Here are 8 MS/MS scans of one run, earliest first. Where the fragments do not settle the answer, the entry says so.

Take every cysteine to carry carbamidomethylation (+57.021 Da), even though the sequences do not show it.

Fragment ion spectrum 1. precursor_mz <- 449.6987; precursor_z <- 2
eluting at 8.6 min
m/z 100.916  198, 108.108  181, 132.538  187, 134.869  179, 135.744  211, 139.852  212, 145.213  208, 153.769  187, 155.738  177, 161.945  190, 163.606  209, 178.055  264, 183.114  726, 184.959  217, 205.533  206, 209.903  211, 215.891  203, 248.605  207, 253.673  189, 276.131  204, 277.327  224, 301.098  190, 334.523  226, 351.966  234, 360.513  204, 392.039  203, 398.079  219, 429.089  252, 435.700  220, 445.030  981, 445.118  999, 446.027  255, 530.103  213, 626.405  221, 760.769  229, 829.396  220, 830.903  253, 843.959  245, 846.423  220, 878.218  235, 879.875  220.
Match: unknown
Observed mass: 897.383 Da

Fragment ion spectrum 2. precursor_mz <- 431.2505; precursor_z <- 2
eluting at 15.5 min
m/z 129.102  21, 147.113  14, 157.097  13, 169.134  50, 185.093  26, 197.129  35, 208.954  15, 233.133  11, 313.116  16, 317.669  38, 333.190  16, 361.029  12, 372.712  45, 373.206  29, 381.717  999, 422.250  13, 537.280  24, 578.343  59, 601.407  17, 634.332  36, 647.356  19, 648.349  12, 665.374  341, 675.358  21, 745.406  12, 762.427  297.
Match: VPSFRAGK
Confidence: high, 98%
Chemical formula: C39H64N12O10; Mass error: -0.5 ppm; Observed mass: 860.486 Da
Matched peaks: y(7)²⁺ at 381.72; y(6) at 665.37; y(7) at 762.43; y(5) at 578.34; a(2) at 169.13; y(7)-H2O²⁺ at 372.71; b(2) at 197.13; y(7)-NH3²⁺ at 373.21; internal PS at 185.09; y(1)-H2O at 129.10; y(6)²⁺ at 333.19; y(1) at 147.11; internal PS-CO at 157.10; parent-H2O²⁺ at 422.25; y(6)-NH3 at 648.35; y(7)-NH3 at 745.41

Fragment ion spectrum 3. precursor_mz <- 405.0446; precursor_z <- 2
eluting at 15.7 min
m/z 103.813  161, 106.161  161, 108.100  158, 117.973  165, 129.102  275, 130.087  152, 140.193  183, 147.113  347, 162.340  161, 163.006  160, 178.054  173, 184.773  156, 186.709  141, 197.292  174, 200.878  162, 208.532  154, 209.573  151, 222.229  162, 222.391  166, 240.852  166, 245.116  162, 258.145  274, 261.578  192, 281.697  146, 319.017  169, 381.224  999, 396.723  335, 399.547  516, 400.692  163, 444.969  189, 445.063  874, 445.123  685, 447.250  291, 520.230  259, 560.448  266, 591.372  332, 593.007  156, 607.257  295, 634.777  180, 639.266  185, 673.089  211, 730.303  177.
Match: no reliable match
Observed mass: 808.075 Da

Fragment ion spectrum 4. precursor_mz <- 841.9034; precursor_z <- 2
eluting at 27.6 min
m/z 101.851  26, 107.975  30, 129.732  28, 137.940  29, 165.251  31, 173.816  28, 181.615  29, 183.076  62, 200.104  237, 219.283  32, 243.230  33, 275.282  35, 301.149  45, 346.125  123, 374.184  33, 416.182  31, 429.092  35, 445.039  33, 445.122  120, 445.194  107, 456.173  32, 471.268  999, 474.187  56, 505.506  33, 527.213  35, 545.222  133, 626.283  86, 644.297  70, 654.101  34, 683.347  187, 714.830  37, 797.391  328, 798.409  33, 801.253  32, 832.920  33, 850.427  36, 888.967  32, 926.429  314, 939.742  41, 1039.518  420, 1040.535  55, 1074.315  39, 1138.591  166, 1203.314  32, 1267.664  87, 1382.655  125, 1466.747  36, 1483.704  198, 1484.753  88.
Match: AQTDEVLENPDPRGAA
Confidence: high, 99%
Chemical formula: C69H111N21O28; Mass error: +0.9 ppm; Observed mass: 1681.792 Da
Matched peaks: y(5) at 471.27; y(10) at 1039.52; y(8) at 797.39; y(9) at 926.43; b(2) at 200.10; y(14) at 1483.70; y(7) at 683.35; y(11) at 1138.59; b(5) at 545.22; y(13) at 1382.66; internal TDE at 346.13; internal TDEV at 445.19; b(6)-H2O at 626.28; b(6) at 644.30; b(2)-NH3 at 183.08; internal QTDE at 474.19; y(10)+i at 1040.54; b(3) at 301.15; b(5)-H2O at 527.21; internal ENPD at 456.17; b(4) at 416.18

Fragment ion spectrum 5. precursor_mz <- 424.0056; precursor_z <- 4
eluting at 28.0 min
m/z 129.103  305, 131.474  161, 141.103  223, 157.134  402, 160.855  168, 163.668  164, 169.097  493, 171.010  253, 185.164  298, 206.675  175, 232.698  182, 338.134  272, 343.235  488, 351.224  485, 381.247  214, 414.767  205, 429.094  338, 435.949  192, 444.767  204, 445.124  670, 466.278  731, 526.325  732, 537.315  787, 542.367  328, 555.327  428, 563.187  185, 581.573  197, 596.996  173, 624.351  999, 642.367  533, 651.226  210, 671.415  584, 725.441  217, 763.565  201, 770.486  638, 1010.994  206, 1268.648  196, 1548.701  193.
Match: EVRVASPAIVEAKPVK
Confidence: fairly high, 90%
Chemical formula: C76H133N21O22; Mass error: -0.1 ppm; Observed mass: 1691.993 Da
Matched peaks: b(6)-H2O at 624.35; b(5)-H2O at 537.32; y(10)²⁺ at 526.33; b(4)-H2O at 466.28; y(7) at 770.49; y(6) at 671.42; b(6) at 642.37; internal PA at 169.10; y(3) at 343.24; y(10)³⁺ at 351.22; b(5) at 555.33; y(5) at 542.37; y(1)-H2O at 129.10; internal PA-CO at 141.10; internal PAIV at 381.25

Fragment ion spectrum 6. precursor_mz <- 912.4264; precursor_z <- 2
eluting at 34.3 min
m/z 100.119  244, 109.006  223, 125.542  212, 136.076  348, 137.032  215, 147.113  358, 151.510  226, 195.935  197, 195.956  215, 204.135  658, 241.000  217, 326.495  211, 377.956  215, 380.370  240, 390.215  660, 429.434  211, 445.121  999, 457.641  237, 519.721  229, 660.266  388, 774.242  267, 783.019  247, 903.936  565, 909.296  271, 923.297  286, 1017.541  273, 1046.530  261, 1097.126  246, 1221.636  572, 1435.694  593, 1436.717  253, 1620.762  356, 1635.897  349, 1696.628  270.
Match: [Gln->pyro-Glu]-QAYEQGFSQRGAQWGK
Confidence: fairly high, 90%
Chemical formula: C81H114N24O25; Mass error: -0.2 ppm; Observed mass: 1822.838 Da
Matched peaks: y(3) at 390.22; y(2) at 204.14; y(11) at 1221.64; parent-NH3²⁺ at 903.94; b(6) at 660.27; y(1) at 147.11; b(14) at 1620.76; imm(Y) at 136.08; y(9) at 1017.54

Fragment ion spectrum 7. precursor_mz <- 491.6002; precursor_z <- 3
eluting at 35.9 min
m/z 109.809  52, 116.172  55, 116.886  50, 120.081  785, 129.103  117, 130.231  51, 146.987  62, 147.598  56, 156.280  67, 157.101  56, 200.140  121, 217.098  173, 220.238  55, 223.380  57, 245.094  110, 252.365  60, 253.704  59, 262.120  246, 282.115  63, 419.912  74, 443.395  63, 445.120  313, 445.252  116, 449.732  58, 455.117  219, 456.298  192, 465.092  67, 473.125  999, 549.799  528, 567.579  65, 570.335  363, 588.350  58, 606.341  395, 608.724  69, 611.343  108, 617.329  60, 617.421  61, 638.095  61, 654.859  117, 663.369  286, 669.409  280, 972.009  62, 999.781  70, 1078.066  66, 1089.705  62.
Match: FNIDADKVNPRLA
Confidence: high, 99%
Chemical formula: C65H105N19O20; Mass error: +0.3 ppm; Observed mass: 1471.779 Da
Matched peaks: imm(F) at 120.08; y(10)²⁺ at 549.80; y(11)²⁺ at 606.34; y(5) at 570.34; y(12)²⁺ at 663.37; y(6) at 669.41; b(2) at 262.12; y(4) at 456.30; y(12)-NH3²⁺ at 654.86; b(2)-NH3 at 245.09

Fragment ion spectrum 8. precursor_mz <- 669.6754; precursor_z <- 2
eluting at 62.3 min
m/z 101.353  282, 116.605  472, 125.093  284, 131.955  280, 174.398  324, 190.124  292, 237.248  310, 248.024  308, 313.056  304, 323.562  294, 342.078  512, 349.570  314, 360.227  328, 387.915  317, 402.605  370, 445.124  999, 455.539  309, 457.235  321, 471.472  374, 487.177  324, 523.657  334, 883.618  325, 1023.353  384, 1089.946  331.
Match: unidentified
Observed mass: 1337.336 Da

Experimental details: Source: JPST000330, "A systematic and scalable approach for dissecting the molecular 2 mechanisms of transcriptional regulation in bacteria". Sample from Escherichia coli. The study combines massively parallel reporter assays, DNA affinity chromatography with SILAC mass spectrometry, and information-theoretic modelling to dissect bacterial promoters in Escherichia coli. Promoter DNA regions, such as those of dgoR and purT, are used as baits to identify the transcription factors that bind them, with scrambled DNA as a control. Digested with trypsin. Mass spectrometer: LTQ Orbitrap Elite. Fragmentation method: HCD.